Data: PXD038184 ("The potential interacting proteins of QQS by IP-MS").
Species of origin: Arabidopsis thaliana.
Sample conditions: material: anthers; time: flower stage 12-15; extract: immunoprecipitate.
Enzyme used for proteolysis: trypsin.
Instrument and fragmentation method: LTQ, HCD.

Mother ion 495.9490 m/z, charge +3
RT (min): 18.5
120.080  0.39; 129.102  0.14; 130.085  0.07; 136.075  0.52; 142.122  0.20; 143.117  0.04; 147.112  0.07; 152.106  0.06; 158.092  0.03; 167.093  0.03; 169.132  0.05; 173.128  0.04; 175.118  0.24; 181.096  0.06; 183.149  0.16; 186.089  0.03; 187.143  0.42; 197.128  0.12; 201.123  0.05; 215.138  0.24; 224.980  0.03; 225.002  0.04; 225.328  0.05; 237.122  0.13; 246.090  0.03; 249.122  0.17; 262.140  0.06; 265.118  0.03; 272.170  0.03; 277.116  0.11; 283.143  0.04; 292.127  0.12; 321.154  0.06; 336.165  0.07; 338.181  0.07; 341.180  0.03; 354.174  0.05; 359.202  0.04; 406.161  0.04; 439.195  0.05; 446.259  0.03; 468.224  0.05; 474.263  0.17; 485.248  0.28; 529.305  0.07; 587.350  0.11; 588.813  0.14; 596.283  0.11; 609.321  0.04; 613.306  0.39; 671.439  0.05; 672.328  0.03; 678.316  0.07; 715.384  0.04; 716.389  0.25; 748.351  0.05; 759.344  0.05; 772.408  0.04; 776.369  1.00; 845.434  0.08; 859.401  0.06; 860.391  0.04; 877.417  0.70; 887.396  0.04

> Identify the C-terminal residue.
That is lysine (K).

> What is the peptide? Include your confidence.
1. VPIPDKNIYAIDK [0.99]

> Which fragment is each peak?
147.112 y1 | 262.140 y2 | 446.259 y4 | 609.321 y5 | 588.813 y10 2+ | 197.128 b2 | 129.102 y1-H2O | 130.085 y1-NH3 | 474.263 y8-NH3 2+ | 169.132 a2 | 136.075 Y immonium